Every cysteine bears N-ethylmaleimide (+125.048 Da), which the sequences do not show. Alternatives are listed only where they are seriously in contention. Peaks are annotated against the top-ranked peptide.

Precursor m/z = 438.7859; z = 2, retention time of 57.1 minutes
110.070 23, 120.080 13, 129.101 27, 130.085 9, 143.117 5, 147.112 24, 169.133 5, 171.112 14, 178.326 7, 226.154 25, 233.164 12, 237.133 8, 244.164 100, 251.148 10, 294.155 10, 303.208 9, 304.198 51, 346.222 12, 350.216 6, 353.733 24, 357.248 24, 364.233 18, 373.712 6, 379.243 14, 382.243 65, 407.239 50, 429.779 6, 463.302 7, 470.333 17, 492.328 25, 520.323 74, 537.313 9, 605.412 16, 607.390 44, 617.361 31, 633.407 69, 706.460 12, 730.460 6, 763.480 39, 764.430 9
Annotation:
y1 147.112
y2 244.164
y3 357.248
y4 470.333
y5 607.390
y5^2 304.198
y6 706.460
y6^2 353.733
y7 763.480
y7^2 382.243
b2 171.112
b4 407.239
b5 520.323
b6 633.407
b7 730.460
y1-H2O 129.101
y1-NH3 130.085
y2-H2O 226.154
a2 143.117
a4 379.243
a5 492.328
a6 605.412
prec-H2O^2 429.779
internal VH 237.133
internal HI 251.148
internal GVH 294.155
internal VHI 350.216
internal HIL 364.233
internal VHIL 463.302
imm(H) 110.070
Best hit: LGVHILPK, 99%
Mods: none; Molecular formula: C42H73N11O9; Monoisotopic mass: 875.5593 Da; Precursor mass error: -2.3 ppm; Explained intensity: 88%; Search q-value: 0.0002; Cleavage: one end was not made by the enzyme; Order not fixed by the main ion series: none

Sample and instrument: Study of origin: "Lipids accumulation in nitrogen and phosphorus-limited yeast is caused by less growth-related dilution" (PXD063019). The study covers Yarrowia lipolytica and Rhodotorula toruloides. Recorded for this sample: strain: IFO0880; material: cells; method: label-free data-dependent acquisition, Orbitrap Fusion Lumos. Protease: trypsin. Fragmentation type: HCD.